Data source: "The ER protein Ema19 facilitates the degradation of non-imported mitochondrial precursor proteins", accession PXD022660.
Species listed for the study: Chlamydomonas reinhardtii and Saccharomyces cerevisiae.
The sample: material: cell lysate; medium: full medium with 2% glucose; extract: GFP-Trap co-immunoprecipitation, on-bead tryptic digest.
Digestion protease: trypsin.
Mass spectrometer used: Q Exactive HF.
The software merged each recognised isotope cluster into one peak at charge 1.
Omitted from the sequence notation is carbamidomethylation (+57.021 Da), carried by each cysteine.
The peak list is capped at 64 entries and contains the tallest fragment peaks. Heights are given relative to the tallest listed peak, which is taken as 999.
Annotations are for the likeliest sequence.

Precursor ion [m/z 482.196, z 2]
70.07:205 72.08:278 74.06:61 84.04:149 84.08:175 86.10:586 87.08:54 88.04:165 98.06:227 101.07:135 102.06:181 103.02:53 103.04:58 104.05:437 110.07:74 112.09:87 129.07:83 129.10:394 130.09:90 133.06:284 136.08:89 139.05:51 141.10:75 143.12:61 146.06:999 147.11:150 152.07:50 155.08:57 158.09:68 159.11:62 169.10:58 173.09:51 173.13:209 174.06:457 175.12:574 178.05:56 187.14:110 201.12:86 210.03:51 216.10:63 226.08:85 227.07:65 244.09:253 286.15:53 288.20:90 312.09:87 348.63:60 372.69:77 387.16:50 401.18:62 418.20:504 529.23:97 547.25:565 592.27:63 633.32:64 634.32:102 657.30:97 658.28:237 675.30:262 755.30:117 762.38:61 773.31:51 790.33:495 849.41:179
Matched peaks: y1 = 175.12, y3 = 418.20, y4 = 547.25, y5 = 675.30, y6 = 790.33, b1 = 174.06, y1-NH3 = 158.09, y2-H2O = 286.15, y3-NH3 = 401.18, y4-H2O = 529.23, y5-H2O = 657.30, y5-NH3 = 658.28, y6-NH3 = 773.31, y6-NH3^2 = 387.16, a1 = 146.06, internal DQ-CO = 216.10, internal DQ = 244.09, imm. E-H2O = 84.04, imm. D = 88.04, imm. Q = 101.07, imm. E = 102.06, imm. M = 104.05, imm. R-NH3 = 112.09
Possible peptides: {"(+42.01)-MDQENER": "99%"}
Formula: C36H58N12O17S; Theoretical neutral mass: 962.3764 Da; Explained intensity: 55%; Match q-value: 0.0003; Source protein: DNA-directed RNA polymerases I, II, and III subunit RPABC1 (RPB5, P20434); Residues: 1-7; Taxon: Saccharomyces cerevisiae; Residues the ladder does not order: N5-E6